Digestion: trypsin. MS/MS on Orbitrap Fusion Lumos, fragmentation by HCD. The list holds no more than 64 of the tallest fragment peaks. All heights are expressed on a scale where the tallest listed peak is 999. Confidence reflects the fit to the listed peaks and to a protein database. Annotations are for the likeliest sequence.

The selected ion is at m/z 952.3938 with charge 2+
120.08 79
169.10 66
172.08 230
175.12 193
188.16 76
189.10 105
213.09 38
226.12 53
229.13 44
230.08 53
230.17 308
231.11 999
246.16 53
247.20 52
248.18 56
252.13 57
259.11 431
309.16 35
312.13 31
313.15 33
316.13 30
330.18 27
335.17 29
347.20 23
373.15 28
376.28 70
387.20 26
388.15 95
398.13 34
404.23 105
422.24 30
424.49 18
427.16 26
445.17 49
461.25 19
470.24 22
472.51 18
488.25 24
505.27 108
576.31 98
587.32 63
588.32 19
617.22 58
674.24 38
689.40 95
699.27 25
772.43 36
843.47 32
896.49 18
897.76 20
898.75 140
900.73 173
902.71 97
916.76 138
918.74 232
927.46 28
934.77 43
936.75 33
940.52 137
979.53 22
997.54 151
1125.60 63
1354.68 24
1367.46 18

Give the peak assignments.
y1 +R 175.12, y2 +A 246.16, y3 +T 347.20, y4 +G 404.23, y5 +T 505.27, y6 +A 576.31, y7 +L 689.40, y2-NH3 229.13, y3-NH3 330.18, y4-NH3 387.20, y5-NH3 488.25, y8-CH4SO 772.43, y9-CH4SO 843.47, y10-CH4SO 940.52, y11-CH4SO 997.54, y13-CH4SO 1125.60, b2-H3PO4 259.11, b3-H3PO4 388.15, b4-H3PO4 445.17, b6-H3PO4 617.22, b7-H3PO4 674.24, int AGP 226.12, int GGD 230.08, int PAM(ox) 316.13, int GPAM(ox) 373.15, imm F 120.08

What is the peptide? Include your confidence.
(ac)-S(ph)FEGGDGAGPAM(ox)LATGTAR
How sure: probable

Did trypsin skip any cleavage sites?
There are none.